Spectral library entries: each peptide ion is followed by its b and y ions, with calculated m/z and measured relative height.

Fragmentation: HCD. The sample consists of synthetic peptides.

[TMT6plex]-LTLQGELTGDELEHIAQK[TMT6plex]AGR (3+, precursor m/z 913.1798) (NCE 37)
(175.119 300) [y1+]|(232.140 140) [y2+]|(303.178 210) [y3+]|(330.721 30) [y4++]
(343.254 950) [b1+]|(430.269 80) [y6++]|(444.302 1000) [b2+]|(486.811 70) [y7++]
(555.341 510) [y8++]|(557.386 630) [b3+]|(619.862 140) [y9++]|(660.435 180) [y4+]
(676.404 180) [y10++]|(685.445 650) [b4+]|(740.925 240) [y11++]|(742.466 360) [b5+]
(788.494 190) [y5+]|(826.950 80) [y13++]|(859.531 970) [y6+]|(871.509 990) [b6+]
(877.473 90) [y14++]|(883.462 100) [b14++]|(934.015 70) [y15++]|(972.615 540) [y7+]
(984.593 400) [b7+]|(1027.047 140) [y17++]|(1085.640 190) [b8+]|(1091.077 40) [y18++]
(1109.674 490) [y8+]|(1142.662 70) [b9+]|(1147.619 60) [y19++]|(1198.143 50) [y20++]
(1238.717 220) [y9+]|(1257.689 340) [b10+]|(1282.210 70) [b20++]|(1351.801 120) [y10+]
(1386.731 240) [b11+]|(1480.843 120) [y11+]|(1499.815 110) [b12+]|(1595.870 60) [y12+]
(1628.858 180) [b13+]|(1652.892 140) [y13+]|(1753.939 130) [y14+]|(1867.023 50) [y15+]

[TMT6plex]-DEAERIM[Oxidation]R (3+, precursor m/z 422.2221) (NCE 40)
(175.119 630) [y1+]|(296.173 20) [y4++]|(322.154 50) [y2+]|(345.197 840) [b1+]
(396.213 40) [y6++]|(415.714 820) [b5++]|(435.238 50) [y3+]|(460.735 30) [y7++]
(472.256 100) [b6++]|(474.240 1000) [b2+]|(545.277 550) [b3+]|(545.774 20) [b7++]
(674.319 250) [b4+]

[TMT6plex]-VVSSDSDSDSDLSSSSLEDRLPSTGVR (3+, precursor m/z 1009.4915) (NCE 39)
(175.119 830) [y1+]|(274.187 50) [y2+]|(329.239 1000) [b1+]|(331.209 130) [y3+]
(428.307 520) [b2+]|(432.257 70) [y4+]|(443.267 470) [y8++]|(500.780 150) [y9++]
(515.339 280) [b3+]|(519.289 80) [y5+]|(602.371 140) [b4+]|(616.341 620) [y6+]
(621.844 30) [y11++]|(665.360 30) [y12++]|(717.398 540) [b5+]|(729.425 370) [y7+]
(804.430 140) [b6+]|(852.450 260) [y16++]|(885.526 110) [y8+]|(919.457 360) [b7+]
(953.479 210) [y18++]|(1006.489 60) [b8+]|(1054.509 120) [y20++]|(1121.516 200) [b9+]
(1155.538 80) [y22++]|(1323.575 270) [b11+]|(1436.659 90) [b12+]

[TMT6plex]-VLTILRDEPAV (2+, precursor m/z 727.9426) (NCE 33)
(286.176 260) [y3+]|(329.239 410) [b1+]|(442.323 170) [b2+]|(463.323 40) [b6++]
(520.837 520) [b7++]|(543.370 100) [b3+]|(585.358 1000) [b8++]|(633.885 140) [b9++]
(656.454 220) [b4+]|(669.403 230) [b10++]|(686.347 40) [y6+]|(769.539 140) [b5+]
(799.431 40) [y7+]|(912.515 90) [y8+]|(1013.563 270) [y9+]|(1126.647 610) [y10+]
(1169.709 70) [b8+]

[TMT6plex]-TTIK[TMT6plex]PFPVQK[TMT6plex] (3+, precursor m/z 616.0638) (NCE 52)
(331.218 510) [b1+]|(376.276 530) [y1+]|(432.266 1000) [b2+]|(451.807 250) [b4++]
(500.334 50) [b5++]|(504.334 440) [y2+]|(545.350 350) [b3+]|(573.868 60) [b6++]
(603.403 140) [y3+]|(700.456 450) [y4+]|(847.524 70) [y5+]|(902.608 30) [b4+]
(944.577 50) [y6+]

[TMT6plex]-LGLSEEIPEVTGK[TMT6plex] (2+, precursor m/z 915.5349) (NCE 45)
(343.254 680) [b1+]|(376.276 240) [y1+]|(400.276 1000) [b2+]|(433.297 420) [y2+]
(513.360 520) [b3+]|(534.345 390) [y3+]|(600.392 450) [b4+]|(633.413 170) [y4+]
(729.434 720) [b5+]|(762.456 50) [y5+]|(858.477 690) [b6+]|(859.509 510) [y6+]
(971.561 80) [b7+]|(972.593 60) [y7+]|(1197.656 20) [b9+]